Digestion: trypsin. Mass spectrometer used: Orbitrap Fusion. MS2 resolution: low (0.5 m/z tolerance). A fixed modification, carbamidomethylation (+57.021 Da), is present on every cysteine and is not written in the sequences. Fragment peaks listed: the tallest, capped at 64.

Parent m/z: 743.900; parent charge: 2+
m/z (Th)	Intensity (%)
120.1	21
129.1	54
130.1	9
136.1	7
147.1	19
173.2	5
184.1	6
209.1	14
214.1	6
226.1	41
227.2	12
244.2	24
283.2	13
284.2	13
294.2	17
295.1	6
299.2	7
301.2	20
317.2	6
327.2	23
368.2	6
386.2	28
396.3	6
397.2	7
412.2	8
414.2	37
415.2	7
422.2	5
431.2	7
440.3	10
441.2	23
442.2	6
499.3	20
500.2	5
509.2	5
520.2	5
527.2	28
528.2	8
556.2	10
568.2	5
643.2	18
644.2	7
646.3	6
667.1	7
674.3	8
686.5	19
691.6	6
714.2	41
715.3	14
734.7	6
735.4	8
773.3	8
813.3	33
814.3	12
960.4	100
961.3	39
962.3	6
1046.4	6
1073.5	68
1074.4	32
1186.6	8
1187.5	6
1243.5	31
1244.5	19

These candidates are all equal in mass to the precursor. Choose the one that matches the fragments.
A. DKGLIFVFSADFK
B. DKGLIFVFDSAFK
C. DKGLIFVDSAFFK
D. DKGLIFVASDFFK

Final answer: D, DKGLIFVASDFFK.

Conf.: confident, 99%
Fragment matches: 147.1 [y1]; 294.2 [y2]; 441.2 [y3]; 556.2 [y4]; 643.2 [y5]; 714.2 [y6]; 813.3 [y7]; 960.4 [y8]; 1073.5 [y9]; 1186.6 [y10]; 1243.5 [y11]; 686.5 [y12^2]; 244.2 [b2]; 301.2 [b3]; 414.2 [b4]; 527.2 [b5]; 674.3 [b6]; 773.3 [b7]; 1046.4 [b10]; 129.1 [y1-18]; 226.1 [b2-18]; 283.2 [b3-18]; 284.2 [b3-17]; 396.3 [b4-18]; 397.2 [b4-17]; 509.2 [b5-18]; 386.2 [a4]; 499.3 [a5]; 646.3 [a6]; 120.1 [F immonium]; 415.2 [b4 13C]; 442.2 [y3 13C]; 528.2 [b5 13C]; 644.2 [y5 13C]; 715.3 [y6 13C]; 814.3 [y7 13C]; 961.3 [y8 13C]; 1074.4 [y9 13C]; 1187.5 [y10 13C]; 1244.5 [y11 13C]